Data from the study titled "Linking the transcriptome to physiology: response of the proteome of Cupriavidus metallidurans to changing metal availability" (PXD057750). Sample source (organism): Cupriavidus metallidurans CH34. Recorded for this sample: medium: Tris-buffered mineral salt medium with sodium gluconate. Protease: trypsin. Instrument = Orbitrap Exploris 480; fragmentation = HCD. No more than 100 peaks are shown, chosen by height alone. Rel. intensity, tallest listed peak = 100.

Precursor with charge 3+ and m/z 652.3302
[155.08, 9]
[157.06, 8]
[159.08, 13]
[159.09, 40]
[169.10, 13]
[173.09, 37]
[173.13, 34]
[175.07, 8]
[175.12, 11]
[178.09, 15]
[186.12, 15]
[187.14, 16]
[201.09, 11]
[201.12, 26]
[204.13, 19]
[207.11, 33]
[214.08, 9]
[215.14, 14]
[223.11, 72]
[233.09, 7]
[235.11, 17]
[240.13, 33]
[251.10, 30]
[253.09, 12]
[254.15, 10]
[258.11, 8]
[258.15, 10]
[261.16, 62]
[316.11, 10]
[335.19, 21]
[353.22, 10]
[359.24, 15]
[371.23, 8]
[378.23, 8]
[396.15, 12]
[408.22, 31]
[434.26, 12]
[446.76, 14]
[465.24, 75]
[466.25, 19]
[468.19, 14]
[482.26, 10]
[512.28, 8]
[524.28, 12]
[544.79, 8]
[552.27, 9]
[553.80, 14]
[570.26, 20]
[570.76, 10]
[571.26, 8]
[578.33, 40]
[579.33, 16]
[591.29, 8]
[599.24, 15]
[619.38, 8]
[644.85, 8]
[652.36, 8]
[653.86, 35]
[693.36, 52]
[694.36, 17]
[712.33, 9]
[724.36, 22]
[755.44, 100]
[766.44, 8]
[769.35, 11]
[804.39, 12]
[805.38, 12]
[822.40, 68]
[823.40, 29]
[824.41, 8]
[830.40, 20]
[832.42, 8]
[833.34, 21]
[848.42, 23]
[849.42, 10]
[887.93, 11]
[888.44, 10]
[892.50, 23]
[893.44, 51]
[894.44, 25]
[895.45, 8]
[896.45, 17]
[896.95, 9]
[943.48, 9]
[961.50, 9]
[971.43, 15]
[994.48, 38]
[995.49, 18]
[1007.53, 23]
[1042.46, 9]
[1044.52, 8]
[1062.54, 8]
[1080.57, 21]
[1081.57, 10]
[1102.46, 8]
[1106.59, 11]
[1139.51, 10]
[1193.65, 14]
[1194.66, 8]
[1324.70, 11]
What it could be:
1) EKIEQYGLTAEDLGFGGK, probability 99%
PTMs: none | Theoretical neutral mass: 1953.9684 Da | Explained intensity: 40% | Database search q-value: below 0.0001 | Species: Cupriavidus metallidurans
Annotated peaks: 186.12 -> y2-H2O | 204.13 -> y2 | 240.13 -> b2-H2O | 258.15 -> b2 | 261.16 -> y3 | 316.11 -> internal AED | 353.22 -> b3-H2O | 371.23 -> b3 | 408.22 -> y4 | 465.24 -> y5 | 466.25 -> y5 13C | 482.26 -> b4-H2O | 578.33 -> y6 | 579.33 -> y6 13C | 693.36 -> y7 | 694.36 -> y7 13C | 804.39 -> y8-H2O | 822.40 -> y8 | 823.40 -> y8 13C | 824.41 -> y8 13C2 | 830.40 -> b7-H2O | 848.42 -> b7 | 849.42 -> b7 13C | 893.44 -> y9 | 894.44 -> y9 13C | 943.48 -> b8-H2O | 961.50 -> b8 | 994.48 -> y10 | 995.49 -> y10 13C | 1062.54 -> b9